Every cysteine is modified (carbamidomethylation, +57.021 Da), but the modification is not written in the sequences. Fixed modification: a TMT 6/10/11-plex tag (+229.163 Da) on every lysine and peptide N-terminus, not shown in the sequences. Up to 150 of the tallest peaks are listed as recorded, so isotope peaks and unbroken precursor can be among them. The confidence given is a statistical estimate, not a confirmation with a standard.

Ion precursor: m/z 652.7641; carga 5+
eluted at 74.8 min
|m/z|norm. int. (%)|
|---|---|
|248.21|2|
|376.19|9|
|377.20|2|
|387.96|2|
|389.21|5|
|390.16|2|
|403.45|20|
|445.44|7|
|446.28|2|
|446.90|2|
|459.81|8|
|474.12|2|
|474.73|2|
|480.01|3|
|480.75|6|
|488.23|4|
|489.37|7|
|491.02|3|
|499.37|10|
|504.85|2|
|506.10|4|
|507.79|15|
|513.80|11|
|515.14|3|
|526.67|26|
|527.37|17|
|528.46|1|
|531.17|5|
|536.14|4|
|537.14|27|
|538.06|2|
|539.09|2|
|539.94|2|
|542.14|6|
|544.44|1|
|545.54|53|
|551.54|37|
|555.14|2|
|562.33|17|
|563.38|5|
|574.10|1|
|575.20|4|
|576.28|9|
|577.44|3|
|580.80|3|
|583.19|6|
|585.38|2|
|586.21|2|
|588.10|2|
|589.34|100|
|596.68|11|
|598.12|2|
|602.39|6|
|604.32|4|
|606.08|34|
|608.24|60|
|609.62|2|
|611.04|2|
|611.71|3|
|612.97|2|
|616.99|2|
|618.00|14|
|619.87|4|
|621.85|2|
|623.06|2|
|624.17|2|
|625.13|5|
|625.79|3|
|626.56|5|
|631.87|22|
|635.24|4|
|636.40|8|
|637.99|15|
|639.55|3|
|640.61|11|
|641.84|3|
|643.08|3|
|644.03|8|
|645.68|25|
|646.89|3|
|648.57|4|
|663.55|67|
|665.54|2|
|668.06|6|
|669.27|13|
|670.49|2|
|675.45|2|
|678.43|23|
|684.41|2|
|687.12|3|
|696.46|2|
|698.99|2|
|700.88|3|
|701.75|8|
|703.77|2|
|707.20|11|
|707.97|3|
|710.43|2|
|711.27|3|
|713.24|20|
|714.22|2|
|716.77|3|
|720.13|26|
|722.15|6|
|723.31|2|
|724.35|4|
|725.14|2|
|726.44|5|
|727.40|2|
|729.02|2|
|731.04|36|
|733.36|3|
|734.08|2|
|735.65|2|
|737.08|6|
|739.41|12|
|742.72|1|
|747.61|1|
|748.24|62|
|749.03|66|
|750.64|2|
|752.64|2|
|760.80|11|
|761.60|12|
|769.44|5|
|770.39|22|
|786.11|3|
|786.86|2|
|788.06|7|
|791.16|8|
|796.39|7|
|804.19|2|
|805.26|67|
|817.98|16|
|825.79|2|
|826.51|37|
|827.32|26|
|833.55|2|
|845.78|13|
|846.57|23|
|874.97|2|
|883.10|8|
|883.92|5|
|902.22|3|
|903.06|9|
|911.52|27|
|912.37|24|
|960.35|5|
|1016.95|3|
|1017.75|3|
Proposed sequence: KYPYVEVNSILGIDSAYDQNRK
Reliability: very strong
Close rivals: none close
Mods: only the fixed ones; Theoretical neutral mass: 3258.7857 Da; Matched intensity: 26%; Bond coverage: 7 of 21; From protein: UDP-glucose:glycoprotein glucosyltransferase 1 (Uggt1, Q6P5E4); Position in protein: 596-617; Species: Mus musculus; Measured neutral mass: 3258.784 Da; Stretches of unproven order: K1-I10, A16-R21
Identified fragments: 376.19 -> y1+, 377.20 -> y1+ iso1, 499.37 -> y11+++, 537.14 -> y12+++, 562.33 -> y7++, 606.08 -> y8++, 663.55 -> y9++, 720.13 -> y10++, 748.24 -> y11++, 805.26 -> y12++ or y19+++, 826.51 -> b10++, 883.10 -> b11++, 911.52 -> b12++

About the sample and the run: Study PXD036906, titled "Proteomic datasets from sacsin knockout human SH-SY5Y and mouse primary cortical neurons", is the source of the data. Source species: Mus musculus. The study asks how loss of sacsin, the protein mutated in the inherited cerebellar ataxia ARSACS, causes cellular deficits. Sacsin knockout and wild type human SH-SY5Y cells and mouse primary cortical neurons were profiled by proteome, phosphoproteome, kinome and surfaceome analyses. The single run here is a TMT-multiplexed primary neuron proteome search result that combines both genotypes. The digesting enzyme was trypsin. Fragmentation type: CID. Fragment m/z values are accurate only to about 0.5.